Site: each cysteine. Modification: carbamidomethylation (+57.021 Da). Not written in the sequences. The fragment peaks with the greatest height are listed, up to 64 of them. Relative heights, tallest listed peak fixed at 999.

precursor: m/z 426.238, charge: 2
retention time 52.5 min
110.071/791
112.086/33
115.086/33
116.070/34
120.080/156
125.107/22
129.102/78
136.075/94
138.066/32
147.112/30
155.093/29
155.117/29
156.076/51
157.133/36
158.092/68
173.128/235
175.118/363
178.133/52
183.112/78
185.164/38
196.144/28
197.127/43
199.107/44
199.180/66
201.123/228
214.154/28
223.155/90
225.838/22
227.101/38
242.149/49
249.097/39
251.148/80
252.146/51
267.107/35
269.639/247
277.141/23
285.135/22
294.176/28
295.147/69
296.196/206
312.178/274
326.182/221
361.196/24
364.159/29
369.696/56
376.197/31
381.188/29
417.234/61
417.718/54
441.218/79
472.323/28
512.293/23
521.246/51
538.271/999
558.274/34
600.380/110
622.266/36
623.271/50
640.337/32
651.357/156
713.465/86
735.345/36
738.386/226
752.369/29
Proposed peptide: LSLPEHR
Certainty: 99%
Chemical formula: C37H62N12O11; Calculated monoisotopic mass: 850.4661 Da; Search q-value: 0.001; Protein: 26S proteasome non-ATPase regulatory subunit 6 (PSMD6, Q15008); Measured neutral mass: 850.461 Da; Specificity: one end was not made by the enzyme; Residues whose order the peaks leave open: none
Identified fragments:
immonium H: 110.071
immonium R-NH3: 112.086
y1-NH3: 158.092
a2: 173.128
y1: 175.118
b2-H2O: 183.112
int. PE-CO: 199.107
b2: 201.123
int. PE: 227.101
int. EH-H2O: 249.097
int. EH: 267.107
y4^2: 269.639
y2-NH3: 295.147
b3-H2O: 296.196
y2: 312.178
y5^2: 326.182
int. PEH: 364.159
y6^2: 369.696
p-H2O^2: 417.234
y3: 441.218
y4-NH3: 521.246
y4: 538.271
y5: 651.357
y6: 738.386

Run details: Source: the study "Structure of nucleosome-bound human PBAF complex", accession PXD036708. The sample under study is from Homo sapiens. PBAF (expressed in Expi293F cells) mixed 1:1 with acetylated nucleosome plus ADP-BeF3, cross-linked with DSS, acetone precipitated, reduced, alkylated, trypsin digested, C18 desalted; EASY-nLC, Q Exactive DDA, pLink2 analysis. Digestion protease: trypsin. Acquisition: HCD on Q Exactive.